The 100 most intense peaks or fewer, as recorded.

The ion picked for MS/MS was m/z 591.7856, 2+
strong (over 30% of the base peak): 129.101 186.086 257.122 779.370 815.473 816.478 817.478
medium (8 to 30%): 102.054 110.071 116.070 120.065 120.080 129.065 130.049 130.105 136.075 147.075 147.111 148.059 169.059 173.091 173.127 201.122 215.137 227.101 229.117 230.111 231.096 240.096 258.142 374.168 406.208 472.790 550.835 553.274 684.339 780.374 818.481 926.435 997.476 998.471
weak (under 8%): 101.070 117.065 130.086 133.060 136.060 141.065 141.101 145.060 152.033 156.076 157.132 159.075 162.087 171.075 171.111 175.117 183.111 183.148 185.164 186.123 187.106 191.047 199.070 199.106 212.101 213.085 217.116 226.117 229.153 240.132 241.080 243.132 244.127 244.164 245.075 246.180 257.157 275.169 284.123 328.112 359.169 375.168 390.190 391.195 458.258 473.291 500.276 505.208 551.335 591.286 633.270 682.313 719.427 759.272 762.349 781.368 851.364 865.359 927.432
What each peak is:
147.111	y1
275.169	y2
406.208	y3
553.274	y4
682.313	y5
779.370	y6
390.190	y6++
926.435	y7
997.476	y8
186.086	b2
257.122	b3
129.101	y1-H2O
130.086	y1-NH3
257.157	y2-H2O
258.142	y2-NH3
762.349	y6-NH3
169.059	b2-NH3
240.096	b3-NH3
374.168	FPE internal
505.208	PEFM internal
101.070	imm Q
102.054	imm E
120.080	imm F
130.105	y1-H2O M+1
375.168	FPE internal M+1
780.374	y6 M+1
927.432	y7 M+1
998.471	y8 M+1
Match: GQAFPEFMQK
Probability correct: 99%
Modified residues: none | Elemental formula: C54H79N13O15S | Mass error: +2.3 ppm | Backbone bonds with an ion: 8 of 9 | Precursor neutral mass: 1181.557 Da

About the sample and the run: The sample was sourced from Blautia producta ATCC 27340 = DSM 2950. Sample details: strain: DSM 2950; genome: CP039126; material: cells; time: exponential phase; medium: YCFA; extract: low-molecular-weight fraction, basic depletion (ACN/TEAB). Digestion enzyme: trypsin. Frag. method: HCD.